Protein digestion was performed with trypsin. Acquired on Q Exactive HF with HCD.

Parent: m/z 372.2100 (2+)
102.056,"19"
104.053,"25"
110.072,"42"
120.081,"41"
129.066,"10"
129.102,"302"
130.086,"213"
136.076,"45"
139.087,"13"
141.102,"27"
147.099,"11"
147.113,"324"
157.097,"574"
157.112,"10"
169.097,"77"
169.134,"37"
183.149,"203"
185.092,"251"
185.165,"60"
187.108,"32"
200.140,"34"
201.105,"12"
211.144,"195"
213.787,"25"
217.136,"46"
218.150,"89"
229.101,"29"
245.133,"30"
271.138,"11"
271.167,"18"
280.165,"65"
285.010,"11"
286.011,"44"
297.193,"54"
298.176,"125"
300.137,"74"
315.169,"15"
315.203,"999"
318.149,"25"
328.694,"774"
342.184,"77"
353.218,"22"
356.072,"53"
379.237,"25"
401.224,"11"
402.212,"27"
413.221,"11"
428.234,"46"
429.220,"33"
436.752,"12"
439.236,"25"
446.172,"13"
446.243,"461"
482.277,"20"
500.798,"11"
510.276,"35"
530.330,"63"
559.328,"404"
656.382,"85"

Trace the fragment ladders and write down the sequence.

The neutral mass of the precursor (m/z 372.2100, 2+) is 742.405 Da.

y series, read from the C-terminus, starting from water plus a proton (19.018):
y1 147.113: +128.095 = K
y2 218.150: +71.037 = A
y3 315.203: +97.053 = P
y4 446.243: +131.040 = M
y5 559.328: +113.085 = L/I
y6 656.382: +97.054 = P
Gap between the last y ion and the whole peptide (MH+): 87.03 = S

b ladder, read from the N-terminal end, beginning with a proton (1.007):
b2 185.092: +184.085 = a gap that may be P + S (this step gives no order)
b3 298.176: +113.084 = L/I
b4 429.220: +131.044 = M
Step from the final b ion to the whole peptide (MH+ - H2O): 296.18 = a gap (residues unknown)

This spectrum was matched to SPLMPAK, which has a computed mass of 742.405 Da. These steps cannot tell L from I.

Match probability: 99%
Matched peaks: 104.053 = imm(M) | 129.102 = y(1)-H2O | 130.086 = y(1)-NH3 | 141.102 = internal PA-CO | 147.113 = y(1) | 157.097 = a(2) | 169.097 = internal PA | 183.149 = internal PL-CO | 185.092 = b(2) | 200.140 = y(2)-H2O | 201.105 = internal MP-CO | 211.144 = internal PL | 217.136 = internal LM-CO | 218.150 = y(2) | 229.101 = internal MP | 245.133 = internal LM | 280.165 = y(5)++ | 297.193 = y(3)-H2O | 298.176 = b(3) | 300.137 = internal MPA | 315.203 = y(3) | 328.694 = y(6)++ | 342.184 = internal PLM | 401.224 = a(4) | 413.221 = internal LMPA | 428.234 = y(4)-H2O | 429.220 = b(4) | 439.236 = internal PLMP | 446.243 = y(4) | 510.276 = internal PLMPA | 559.328 = y(5) | 656.382 = y(6)